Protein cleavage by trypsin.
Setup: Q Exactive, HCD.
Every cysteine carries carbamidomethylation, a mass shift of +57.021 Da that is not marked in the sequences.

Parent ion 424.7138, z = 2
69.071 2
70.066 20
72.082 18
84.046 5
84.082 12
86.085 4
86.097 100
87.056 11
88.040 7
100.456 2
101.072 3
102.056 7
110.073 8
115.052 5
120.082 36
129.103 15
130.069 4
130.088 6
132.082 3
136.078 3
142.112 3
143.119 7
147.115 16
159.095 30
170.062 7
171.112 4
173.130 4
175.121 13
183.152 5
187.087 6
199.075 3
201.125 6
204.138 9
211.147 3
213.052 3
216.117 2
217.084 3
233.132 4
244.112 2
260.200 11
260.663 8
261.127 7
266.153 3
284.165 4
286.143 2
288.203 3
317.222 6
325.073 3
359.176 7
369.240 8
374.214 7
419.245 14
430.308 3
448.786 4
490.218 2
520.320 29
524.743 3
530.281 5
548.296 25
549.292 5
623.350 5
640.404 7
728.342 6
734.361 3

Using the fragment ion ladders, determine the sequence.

The uncharged mass of the precursor at m/z 424.7138 (2+) is 847.413 Da.

y series, read from the C-terminus, starting from water plus a proton (19.018):
y1 175.121: +156.103 = R
y2 288.203: +113.082 = L/I
y3 419.245: +131.042 = M
y4 548.296: +129.051 = E
y5 734.361: +186.065 = W
Difference between MH+ and the last y ion: 114.06 = a gap consistent with N, or G + G

Result: {114.06}WEMLR, incomplete where a mass is shown. Read L as L or I.

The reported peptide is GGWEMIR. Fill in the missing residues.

114.06 Da is GG, whose residues add up to 114.043.
Its calculated mass is 847.401 Da, and the precursor gives 847.413.

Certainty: firm
What each peak is:
* 175.121 = y1
* 288.203 = y2
* 419.245 = y3
* 548.296 = y4
* 734.361 = y5
* 115.052 = b2
* 530.281 = y4-H2O
* 359.176 = y5-NH3²⁺
* 87.056 = a2
* 84.046 = imm. E-H2O
* 86.097 = imm. L/I
* 102.056 = imm. E
* 159.095 = imm. W